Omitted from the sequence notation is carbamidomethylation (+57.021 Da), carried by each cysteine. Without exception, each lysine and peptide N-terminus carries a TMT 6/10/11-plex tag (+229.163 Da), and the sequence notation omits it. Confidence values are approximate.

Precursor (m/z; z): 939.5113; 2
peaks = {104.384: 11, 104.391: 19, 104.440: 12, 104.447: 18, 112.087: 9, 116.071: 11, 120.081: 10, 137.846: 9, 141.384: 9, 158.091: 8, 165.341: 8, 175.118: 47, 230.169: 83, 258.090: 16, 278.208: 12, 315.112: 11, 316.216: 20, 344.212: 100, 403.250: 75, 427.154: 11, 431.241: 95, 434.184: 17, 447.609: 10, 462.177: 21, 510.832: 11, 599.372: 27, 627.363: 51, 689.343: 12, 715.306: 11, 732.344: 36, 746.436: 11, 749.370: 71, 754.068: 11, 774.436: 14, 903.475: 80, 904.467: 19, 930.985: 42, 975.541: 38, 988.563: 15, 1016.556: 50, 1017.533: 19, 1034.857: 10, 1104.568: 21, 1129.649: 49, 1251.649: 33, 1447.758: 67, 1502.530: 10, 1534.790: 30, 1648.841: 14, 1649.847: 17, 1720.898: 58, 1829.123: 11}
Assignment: NSPVFELLPCGFLR (prob. 99%)
Elemental formula: C84[13C]4H137N20[15N]O22S; Calculated monoisotopic mass: 1877.0072 Da; Error: +0.4 ppm; Backbone bonds with an ion: 8 of 13; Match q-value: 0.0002; Observed mass: 1877.008 Da
Fragment ions: {"imm R-NH3": 112.09, "imm F": 120.08, "y1-NH3": 158.09, "y1": 175.12, "cleaved tag": 230.17, "int. PC": 258.09, "int. PCG": 315.11, "a1": 316.22, "b1": 344.21, "a2": 403.25, "b2": 431.24, "int. PCGF": 462.18, "a4": 599.37, "b4": 627.36, "y6-NH3": 732.34, "a5": 746.44, "y6": 749.37, "b5": 774.44, "b6": 903.48, "prec-NH3++": 930.99, "y8": 975.54, "a7": 988.56, "b7": 1016.56, "y9": 1104.57, "b8": 1129.65, "y10": 1251.65, "y12": 1447.76, "y13": 1534.79}

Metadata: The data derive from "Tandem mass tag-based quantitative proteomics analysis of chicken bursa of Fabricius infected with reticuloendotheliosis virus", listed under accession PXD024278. Sample species: Gallus gallus. Conditions of this sample: strain: specific-pathogen-free chicken; material: bursa of Fabricius; fraction: 5. Digestion protease: trypsin. These are HCD spectra acquired on Q Exactive Plus.